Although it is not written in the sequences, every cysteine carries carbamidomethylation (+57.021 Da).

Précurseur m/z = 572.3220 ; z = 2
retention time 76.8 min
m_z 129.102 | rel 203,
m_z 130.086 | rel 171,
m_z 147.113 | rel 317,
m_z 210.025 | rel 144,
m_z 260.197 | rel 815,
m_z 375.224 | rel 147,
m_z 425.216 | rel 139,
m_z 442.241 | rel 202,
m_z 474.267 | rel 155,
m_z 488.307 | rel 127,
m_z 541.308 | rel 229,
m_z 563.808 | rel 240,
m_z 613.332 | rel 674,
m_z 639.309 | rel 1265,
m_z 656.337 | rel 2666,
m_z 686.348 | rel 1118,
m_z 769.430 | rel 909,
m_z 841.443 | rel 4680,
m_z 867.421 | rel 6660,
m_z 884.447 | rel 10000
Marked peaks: 129.102 y1-H2O | 130.086 y1-NH3 | 147.113 y1 | 260.197 y2 | 375.224 y3 | 425.216 b3-NH3 | 442.241 b3 | 488.307 y4 | 541.308 b4 | 563.808 p-NH3++ | 639.309 b5-NH3 | 656.337 b5 | 867.421 b7-NH3 | 884.447 b7
Peptide: [+43.0058]-RLEVDIDIK
Match probability: 80%
Competing matches: other - 20%

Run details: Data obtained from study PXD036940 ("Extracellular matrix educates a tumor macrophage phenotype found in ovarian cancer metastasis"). The biological source of the sample is Homo sapiens. Experimental condition: clinical group: ovarian cancer metastasis; extract: ECM enrichment, urea solubilization, trypsin digest. Peptides were produced with trypsin as the protease. Which instrument? Q Exactive.